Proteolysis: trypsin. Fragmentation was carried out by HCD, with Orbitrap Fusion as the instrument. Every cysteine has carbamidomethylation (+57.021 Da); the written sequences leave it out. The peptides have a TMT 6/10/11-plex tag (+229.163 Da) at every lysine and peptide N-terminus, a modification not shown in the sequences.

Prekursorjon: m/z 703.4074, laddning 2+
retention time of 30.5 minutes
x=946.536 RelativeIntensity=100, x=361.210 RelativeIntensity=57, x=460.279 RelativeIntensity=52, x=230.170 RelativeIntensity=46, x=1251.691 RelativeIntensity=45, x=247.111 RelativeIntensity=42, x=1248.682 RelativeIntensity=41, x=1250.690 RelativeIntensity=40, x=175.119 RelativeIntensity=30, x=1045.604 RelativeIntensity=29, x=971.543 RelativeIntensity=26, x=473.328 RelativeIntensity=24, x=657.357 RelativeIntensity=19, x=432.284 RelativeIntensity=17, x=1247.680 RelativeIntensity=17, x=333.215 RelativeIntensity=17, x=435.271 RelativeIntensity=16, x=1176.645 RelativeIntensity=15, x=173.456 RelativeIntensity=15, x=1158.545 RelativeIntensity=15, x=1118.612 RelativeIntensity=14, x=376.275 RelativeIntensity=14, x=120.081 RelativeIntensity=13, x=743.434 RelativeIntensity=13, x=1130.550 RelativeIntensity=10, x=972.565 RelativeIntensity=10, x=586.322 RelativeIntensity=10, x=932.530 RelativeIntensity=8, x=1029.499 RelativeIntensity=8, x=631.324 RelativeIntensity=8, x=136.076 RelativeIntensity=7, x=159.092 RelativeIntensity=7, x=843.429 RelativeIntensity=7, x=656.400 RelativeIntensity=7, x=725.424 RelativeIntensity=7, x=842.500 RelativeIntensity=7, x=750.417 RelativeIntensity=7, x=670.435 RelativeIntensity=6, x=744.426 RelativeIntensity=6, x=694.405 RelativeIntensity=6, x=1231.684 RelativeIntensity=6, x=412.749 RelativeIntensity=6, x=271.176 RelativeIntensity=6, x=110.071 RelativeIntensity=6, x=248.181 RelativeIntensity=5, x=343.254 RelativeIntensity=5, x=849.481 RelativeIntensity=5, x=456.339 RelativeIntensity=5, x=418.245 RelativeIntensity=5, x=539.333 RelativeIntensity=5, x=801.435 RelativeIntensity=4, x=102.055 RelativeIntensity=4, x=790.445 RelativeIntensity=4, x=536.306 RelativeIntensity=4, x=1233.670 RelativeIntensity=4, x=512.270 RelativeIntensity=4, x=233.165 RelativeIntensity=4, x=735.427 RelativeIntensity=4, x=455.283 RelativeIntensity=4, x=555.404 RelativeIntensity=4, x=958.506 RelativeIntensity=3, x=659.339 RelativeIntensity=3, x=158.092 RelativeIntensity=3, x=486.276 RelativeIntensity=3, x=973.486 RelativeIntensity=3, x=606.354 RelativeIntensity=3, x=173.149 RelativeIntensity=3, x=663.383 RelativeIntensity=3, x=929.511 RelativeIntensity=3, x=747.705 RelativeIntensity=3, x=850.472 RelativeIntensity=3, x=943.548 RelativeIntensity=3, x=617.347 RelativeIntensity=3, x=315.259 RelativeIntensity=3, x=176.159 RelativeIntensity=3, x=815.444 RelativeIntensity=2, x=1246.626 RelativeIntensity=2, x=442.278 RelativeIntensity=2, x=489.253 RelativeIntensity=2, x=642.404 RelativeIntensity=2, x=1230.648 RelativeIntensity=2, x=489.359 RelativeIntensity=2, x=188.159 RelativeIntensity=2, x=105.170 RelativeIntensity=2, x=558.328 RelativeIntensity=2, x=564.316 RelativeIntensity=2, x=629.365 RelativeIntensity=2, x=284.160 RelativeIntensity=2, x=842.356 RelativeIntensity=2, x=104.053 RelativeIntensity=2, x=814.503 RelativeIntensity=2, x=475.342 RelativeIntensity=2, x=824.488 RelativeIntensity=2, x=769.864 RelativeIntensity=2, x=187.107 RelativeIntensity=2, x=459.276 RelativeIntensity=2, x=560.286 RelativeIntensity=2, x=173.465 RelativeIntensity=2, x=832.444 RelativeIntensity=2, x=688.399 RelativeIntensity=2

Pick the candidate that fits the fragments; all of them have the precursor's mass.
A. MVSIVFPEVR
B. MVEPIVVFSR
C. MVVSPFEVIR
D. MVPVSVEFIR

MVPVSVEFIR, option D. Counting the matched b and y ions gives 6 for A, 6 for B, 9 for C and 15 for D.

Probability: 99%
Peak annotations: 102.055 -> imm E | 104.053 -> imm M | 120.081 -> imm F | 158.092 -> y_1-NH3+ | 175.119 -> y_1+ | 187.107 -> VS internal | 230.170 -> intact tag | 271.176 -> y_2-NH3+ | 284.160 -> PVS internal | 333.215 -> a_1+ | 361.210 -> b_1+ | 418.245 -> y_3-NH3+ | 432.284 -> a_2+ | 435.271 -> y_3+ | 460.279 -> b_2+ | 512.270 -> PVSVE internal | 564.316 -> y_4+ | 656.400 -> b_4+ | 659.339 -> PVSVEF internal | 663.383 -> y_5+ | 694.405 -> precursor-H2O++ | 725.424 -> b_5-H2O+ | 743.434 -> b_5+ | 750.417 -> y_6+ | 814.503 -> a_6+ | 824.488 -> b_6-H2O+ | 842.500 -> b_6+ | 849.481 -> y_7+ | 929.511 -> y_8-NH3+ | 943.548 -> a_7+ | 946.536 -> y_8+ | 971.543 -> b_7+ | 1045.604 -> y_9+ | 1118.612 -> b_8+